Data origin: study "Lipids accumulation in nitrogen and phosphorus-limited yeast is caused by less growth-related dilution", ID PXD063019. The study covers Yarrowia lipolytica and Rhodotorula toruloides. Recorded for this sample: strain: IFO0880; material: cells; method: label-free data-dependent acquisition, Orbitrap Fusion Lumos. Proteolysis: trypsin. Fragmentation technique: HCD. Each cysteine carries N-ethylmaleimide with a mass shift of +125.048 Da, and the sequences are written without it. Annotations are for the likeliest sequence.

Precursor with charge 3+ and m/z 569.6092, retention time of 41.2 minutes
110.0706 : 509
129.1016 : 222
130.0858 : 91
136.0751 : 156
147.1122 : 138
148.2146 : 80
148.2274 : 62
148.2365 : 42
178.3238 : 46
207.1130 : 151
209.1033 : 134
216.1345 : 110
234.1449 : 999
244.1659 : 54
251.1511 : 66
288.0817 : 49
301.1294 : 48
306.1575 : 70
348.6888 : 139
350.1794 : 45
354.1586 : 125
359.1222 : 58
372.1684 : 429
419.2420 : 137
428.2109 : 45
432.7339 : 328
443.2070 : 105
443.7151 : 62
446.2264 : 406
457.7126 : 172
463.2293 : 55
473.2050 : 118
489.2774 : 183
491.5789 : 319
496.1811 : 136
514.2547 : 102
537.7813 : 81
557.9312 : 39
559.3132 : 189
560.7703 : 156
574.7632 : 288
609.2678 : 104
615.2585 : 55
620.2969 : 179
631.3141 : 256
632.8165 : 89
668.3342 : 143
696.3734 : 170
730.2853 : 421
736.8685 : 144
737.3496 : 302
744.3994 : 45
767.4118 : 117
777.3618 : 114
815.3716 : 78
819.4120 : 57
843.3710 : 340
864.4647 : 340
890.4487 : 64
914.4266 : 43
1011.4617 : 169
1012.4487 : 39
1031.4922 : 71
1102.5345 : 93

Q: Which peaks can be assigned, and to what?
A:
- y1+, 147.1122
- y2+, 234.1449
- y4+, 446.2264
- y5+, 559.3132
- y6+, 696.3734
- y6++, 348.6888
- y7+, 767.4118
- y8+, 864.4647
- y8++, 432.7339
- y9++, 489.2774
- y12++, 632.8165
- y13++, 668.3342
- y14++, 736.8685
- y14+++, 491.5789
- b3+, 372.1684
- b4+, 443.2070
- b6+, 615.2585
- b7+, 730.2853
- b8+, 843.3710
- b10+, 1011.4617
- b11++, 574.7632
- b12++, 631.3141
- b14++, 737.3496
- y1-H2O+, 129.1016
- y1-NH3+, 130.0858
- y2-H2O+, 216.1345
- y4-H2O+, 428.2109
- y10-H2O++, 537.7813
- b3-H2O+, 354.1586
- a2+, 207.1130
- a8+, 815.3716
- int(HA), 209.1033
- int(HL), 251.1511
- int(YH), 301.1294
- int(PAH), 306.1575
- int(AGDD), 359.1222
- int(LPAH), 419.2420
- Imm-H, 110.0706
- Imm-Y, 136.0751

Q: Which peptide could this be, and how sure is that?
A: AYHAGDDLPAHLPDSK (almost certain)